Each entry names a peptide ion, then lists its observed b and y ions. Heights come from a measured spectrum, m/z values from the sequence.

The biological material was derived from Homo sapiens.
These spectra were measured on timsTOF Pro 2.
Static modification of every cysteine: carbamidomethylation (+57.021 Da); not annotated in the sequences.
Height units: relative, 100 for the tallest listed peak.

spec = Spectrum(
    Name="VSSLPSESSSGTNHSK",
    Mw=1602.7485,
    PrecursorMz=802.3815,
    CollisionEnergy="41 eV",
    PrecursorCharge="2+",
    moz=[371.204,387.224,643.316,700.351,874.415,1120.487,1217.539],
    intensity=[84,44,94,58,33,100,85],
    ann=["y3","b4","y6","b7","b9","y11","y12"]
)

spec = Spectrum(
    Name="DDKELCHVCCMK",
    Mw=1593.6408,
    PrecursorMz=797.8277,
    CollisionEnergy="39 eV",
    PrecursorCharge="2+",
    moz=[488.199,697.283,761.313,834.342,1107.457,1157.471],
    intensity=[78,100,94,72,74,86],
    ann=["b4","y5","b6","y6","y8","b9"]
)

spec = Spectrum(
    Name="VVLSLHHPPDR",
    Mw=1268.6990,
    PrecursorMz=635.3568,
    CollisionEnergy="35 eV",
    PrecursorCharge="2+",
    moz=[484.251,512.344,621.310,649.403,758.369,871.453,958.485,1071.569],
    intensity=[91,64,56,100,40,38,74,64],
    ann=["y4","b5","y5","b6","y6","y7","y8","y9"]
)

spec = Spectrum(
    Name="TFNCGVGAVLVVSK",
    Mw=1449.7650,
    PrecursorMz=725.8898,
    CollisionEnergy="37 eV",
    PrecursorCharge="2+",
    moz=[249.123,333.213,363.166,432.282,523.197,545.366,644.434,679.287,715.471,772.493,807.345,871.561,928.583,1088.613,1118.566,1202.656],
    intensity=[38,47,63,48,42,19,59,74,27,100,12,27,62,21,44,14],
    ann=["b2","y3","b3","y4","b4","y5","y6","b6","y7","y8","b8","y9","y10","y11","b11","y12"]
)

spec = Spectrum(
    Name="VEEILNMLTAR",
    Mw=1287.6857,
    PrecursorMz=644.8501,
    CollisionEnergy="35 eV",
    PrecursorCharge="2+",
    moz=[229.118,347.204,358.161,460.288,471.245,591.328,705.371,818.455,829.412,931.539,1060.582,1114.581,1189.625],
    intensity=[29,33,40,56,33,31,46,100,52,68,6,4,26],
    ann=["b2","y3","b3","y4","b4","y5","y6","y7","b7","y8","y9","b10","y10"]
)

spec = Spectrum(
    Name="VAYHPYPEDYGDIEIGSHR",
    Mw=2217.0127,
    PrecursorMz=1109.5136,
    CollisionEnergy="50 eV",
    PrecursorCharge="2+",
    moz=[471.235,569.315,731.351,811.442,1072.473,1407.585],
    intensity=[61,63,28,69,100,23],
    ann=["b4","y5","b6","y7","b9","b12"]
)

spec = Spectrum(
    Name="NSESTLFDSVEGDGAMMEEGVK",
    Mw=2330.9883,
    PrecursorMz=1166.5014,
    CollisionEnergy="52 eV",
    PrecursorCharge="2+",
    moz=[418.157,432.245,561.288,632.289,692.328,823.369,951.427,1066.454,1123.476,1438.597],
    intensity=[31,54,100,61,40,35,33,45,31,37],
    ann=["b4","y4","y5","b6","y6","y7","y9","y10","y11","b14"]
)